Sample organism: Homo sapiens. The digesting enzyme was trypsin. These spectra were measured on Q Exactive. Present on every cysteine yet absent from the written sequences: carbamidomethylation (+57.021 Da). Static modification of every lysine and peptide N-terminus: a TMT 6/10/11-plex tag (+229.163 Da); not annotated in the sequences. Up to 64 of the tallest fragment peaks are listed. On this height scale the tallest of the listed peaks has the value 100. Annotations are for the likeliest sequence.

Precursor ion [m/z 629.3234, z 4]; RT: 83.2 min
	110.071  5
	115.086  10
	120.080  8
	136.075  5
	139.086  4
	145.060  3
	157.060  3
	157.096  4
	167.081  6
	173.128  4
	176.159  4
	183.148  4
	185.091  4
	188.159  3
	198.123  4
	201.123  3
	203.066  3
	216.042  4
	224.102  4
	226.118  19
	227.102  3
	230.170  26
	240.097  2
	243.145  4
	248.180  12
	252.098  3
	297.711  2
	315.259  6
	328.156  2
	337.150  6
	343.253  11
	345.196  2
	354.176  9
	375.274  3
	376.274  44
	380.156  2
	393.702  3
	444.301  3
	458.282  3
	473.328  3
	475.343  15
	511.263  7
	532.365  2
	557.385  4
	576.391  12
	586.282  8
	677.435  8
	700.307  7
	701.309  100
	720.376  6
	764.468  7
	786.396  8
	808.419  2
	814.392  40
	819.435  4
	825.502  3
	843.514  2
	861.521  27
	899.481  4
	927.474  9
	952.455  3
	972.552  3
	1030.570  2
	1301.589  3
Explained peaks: 376.274: y1, 475.343: y2, 576.391: y3, 677.435: y4, 764.468: y5, 861.521: y6, 343.253: b1, 586.282: b2, 701.309: b3, 814.392: b4, 927.474: b5, 843.514: y6-H2O, 972.552: y7-NH3, 315.259: a1, 786.396: a4, 899.481: a5, 157.096: int(PS-CO), 167.081: int(PS-H2O), 173.128: int(LS-CO), 185.091: int(PS), 198.123: int(PQ-CO), 201.123: int(LS), 203.066: int(SD), 226.118: int(PQ), 354.176: int(PQQ), 136.075: imm. Y, 216.042: imm. Y(ph), 230.170: tag ion
Match: IY[Phospho]DILSDNGPQQPSTTVK
Match confidence: highly likely, 90%
Modifications: phosphorylation on Y2 | Formula: C102[13C]8H179N24[15N]2O38P | Calculated mass: 2513.2820 Da | Error: -7.0 ppm | Explained intensity: 73% | Bonds covered: 11 of 17 | Protein's organism: Homo sapiens | Observed mass: 2513.264 Da